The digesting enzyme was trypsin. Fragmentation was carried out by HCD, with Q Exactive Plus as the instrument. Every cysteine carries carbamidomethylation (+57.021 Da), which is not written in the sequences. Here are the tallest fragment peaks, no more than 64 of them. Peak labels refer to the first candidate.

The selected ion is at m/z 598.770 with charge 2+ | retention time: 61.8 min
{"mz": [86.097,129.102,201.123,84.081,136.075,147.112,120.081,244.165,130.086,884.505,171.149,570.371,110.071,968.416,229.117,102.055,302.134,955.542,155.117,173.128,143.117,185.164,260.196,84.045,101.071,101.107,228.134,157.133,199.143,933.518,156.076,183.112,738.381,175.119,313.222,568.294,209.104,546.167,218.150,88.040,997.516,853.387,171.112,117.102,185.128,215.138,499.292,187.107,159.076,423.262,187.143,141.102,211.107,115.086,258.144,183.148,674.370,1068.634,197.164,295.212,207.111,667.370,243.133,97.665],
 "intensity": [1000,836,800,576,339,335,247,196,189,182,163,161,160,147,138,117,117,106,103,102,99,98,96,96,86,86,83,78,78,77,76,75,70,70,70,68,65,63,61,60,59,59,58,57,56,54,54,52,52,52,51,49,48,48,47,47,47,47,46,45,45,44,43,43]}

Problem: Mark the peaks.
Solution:
147.112  y1 +K
260.196  y2 +L
423.262  y3 +Y
853.387  y7
968.416  y8 +D
229.117  b2 +DL
129.102  y1-H2O
130.086  y1-NH3
211.107  b2-H2O
88.040  a1
201.123  a2
84.045  E-H2O immonium
84.081  K-NH3 immonium
86.097  L/I immonium
101.107  K immonium
102.055  E immonium
136.075  Y immonium

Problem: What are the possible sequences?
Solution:
1. DLDDN[Deamidated]EAYLK	0.90

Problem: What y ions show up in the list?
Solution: y1, y2, y3, y7 and y8.

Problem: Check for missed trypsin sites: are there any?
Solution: Missed cleavages: none.

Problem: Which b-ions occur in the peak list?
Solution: b2.

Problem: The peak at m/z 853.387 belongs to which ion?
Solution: Assignment for m/z 853.387: y7, i.e. the last 7 residues (DNEAYLK), charge 1+.